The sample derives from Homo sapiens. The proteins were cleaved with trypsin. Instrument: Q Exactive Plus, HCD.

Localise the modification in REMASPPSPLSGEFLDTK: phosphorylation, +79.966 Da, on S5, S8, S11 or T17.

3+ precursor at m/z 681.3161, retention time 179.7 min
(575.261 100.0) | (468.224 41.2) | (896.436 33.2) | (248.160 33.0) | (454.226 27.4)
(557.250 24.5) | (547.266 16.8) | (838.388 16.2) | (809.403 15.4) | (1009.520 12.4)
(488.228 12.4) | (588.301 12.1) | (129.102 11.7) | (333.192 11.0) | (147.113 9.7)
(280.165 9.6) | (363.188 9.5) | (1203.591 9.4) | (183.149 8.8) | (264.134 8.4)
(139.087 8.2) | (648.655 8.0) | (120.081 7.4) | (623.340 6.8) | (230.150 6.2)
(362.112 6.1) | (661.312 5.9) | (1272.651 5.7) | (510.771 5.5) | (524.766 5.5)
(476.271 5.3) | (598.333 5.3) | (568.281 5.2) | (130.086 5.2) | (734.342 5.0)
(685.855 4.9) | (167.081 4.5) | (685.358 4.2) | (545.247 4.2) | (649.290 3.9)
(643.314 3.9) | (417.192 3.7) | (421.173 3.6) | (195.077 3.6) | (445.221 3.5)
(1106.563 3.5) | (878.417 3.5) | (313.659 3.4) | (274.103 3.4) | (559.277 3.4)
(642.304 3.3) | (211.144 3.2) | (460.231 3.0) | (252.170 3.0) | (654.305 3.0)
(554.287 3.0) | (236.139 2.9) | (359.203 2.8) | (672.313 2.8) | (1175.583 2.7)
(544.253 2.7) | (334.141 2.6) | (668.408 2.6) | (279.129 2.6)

It is S8, and not S5, that fits b5 at 575.261, b6 at 672.313 and y13(2+) at 734.342. y8 at 896.436, y9 at 1009.520 and y10 at 1106.563 will fit S8 but will not fit S11. The assignment to S8 agrees with y2 at 248.160, y7 at 809.403 and y8 at 896.436, while the assignment to T17 does not. S8 carries the modification: REMASPPS[Phospho]PLSGEFLDTK.

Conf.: very high, 99%
Peak assignments: 120.081 (imm F), 129.102 (y1-H2O), 130.086 (y1-NH3), 147.113 (y1), 183.149 (internal PL-CO), 211.144 (internal PL), 230.150 (y2-H2O), 248.160 (y2), 274.103 (internal SGE), 279.129 (b5-H2O(2+)), 334.141 (internal GEF), 362.112 (internal PPS[Phospho]), 363.188 (y3), 417.192 (b3), 421.173 (internal SGEF), 460.231 (a4), 468.224 (b9-H3PO4(2+)), 476.271 (y4), 488.228 (b4), 524.766 (b10-H3PO4(2+)), 547.266 (a5), 557.250 (b5-H2O), 568.281 (b11-H3PO4(2+)), 575.261 (b5), 588.301 (y11-H3PO4(2+)), 623.340 (y5), 648.655 (precursor-H3PO4(3+)), 654.305 (b6-H2O), 661.312 (b13-H3PO4(2+)), 672.313 (b6), 685.358 (y13-H3PO4(2+)), 685.855 (y13-H3PO4(2+) iso1), 734.342 (y13(2+)), 809.403 (y7), 838.388 (b8-H3PO4), 878.417 (y8-H2O), 896.436 (y8), 1009.520 (y9), 1106.563 (y10), 1272.651 (y12-H3PO4)